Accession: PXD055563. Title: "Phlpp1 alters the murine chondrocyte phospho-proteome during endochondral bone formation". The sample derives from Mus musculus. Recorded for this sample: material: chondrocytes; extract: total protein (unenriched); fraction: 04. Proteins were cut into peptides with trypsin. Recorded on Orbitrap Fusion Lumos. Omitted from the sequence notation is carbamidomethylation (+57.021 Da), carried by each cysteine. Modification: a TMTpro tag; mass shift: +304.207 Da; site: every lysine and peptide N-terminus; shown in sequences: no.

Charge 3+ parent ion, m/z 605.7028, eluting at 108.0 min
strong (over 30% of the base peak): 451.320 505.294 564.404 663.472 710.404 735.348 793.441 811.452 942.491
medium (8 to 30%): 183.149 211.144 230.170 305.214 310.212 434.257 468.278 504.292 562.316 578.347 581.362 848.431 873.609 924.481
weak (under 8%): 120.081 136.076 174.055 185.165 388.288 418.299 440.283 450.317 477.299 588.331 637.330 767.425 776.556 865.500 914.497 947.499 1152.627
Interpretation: YIETMPLVIK [99%]
Elemental formula: C73[13C]14H145N13[15N]4O21S
Error: -0.4 ppm
Intensity explained: 71%
Precursor neutral mass: 1814.087 Da
Order not shown by the fragments: none
Matched peaks:
451.320 y1 +K
564.404 y2 +I
663.472 y3 +V
776.556 y4 +L
873.609 y5 +P
468.278 b1 +Y
581.362 b2 +I
710.404 b3 +E
811.452 b4 +T
942.491 b5 +M
1152.627 b7 +PL
793.441 b4-H2O
924.481 b5-H2O
440.283 a1
914.497 a5
183.149 int PL-CO
211.144 int PL
310.212 int PLV
136.076 immonium Y
305.214 cleaved tag